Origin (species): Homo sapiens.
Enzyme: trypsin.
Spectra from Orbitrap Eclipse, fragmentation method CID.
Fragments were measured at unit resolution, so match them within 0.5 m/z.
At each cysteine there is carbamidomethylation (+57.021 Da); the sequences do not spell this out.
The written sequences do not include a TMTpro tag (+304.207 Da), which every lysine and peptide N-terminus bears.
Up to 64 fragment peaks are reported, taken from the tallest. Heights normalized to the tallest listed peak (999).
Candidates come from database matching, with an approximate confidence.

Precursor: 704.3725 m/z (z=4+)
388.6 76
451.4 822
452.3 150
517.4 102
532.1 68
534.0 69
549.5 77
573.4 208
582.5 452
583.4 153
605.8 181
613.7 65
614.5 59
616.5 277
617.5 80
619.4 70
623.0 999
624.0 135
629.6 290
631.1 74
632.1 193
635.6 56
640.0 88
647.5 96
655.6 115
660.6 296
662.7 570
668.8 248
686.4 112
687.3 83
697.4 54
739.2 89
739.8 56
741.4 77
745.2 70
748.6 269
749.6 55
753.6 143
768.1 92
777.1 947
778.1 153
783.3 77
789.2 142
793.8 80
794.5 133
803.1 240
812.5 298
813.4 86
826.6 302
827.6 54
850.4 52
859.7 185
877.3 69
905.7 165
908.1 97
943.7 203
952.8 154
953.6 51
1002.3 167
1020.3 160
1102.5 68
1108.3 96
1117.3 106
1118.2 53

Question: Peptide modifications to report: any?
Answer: Modifications to report: none.

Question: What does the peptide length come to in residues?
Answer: 21 amino acid residues.

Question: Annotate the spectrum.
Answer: 451.4 y1 | 452.3 y1 13C | 517.4 b2 | 549.5 y7^2+ | 582.5 y2 | 583.4 y2 13C | 616.5 b3 | 617.5 b3 13C | 623.0 b10-H2O^2+ | 632.1 b10^2+ | 655.6 y9^2+ | 660.6 b11^2+ | 697.4 y3 | 748.6 y10^2+ | 753.6 b12^2+ | 777.1 y11^2+ | 803.1 b13^2+ | 812.5 y4 | 813.4 y4 13C | 826.6 y12^2+ | 859.7 b14^2+ | 877.3 y13^2+ | 905.7 y14^2+ | 908.1 b15-H2O^2+ | 943.7 b16-H2O^2+ | 952.8 b16^2+ | 1002.3 b17^2+ | 1020.3 y17^2+ | 1108.3 b19-H2O^2+ | 1117.3 b19^2+

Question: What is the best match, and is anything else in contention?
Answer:
  VLVCGGDGTVGWVLDAVDDMK - 99%

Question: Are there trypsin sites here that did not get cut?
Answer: No, none.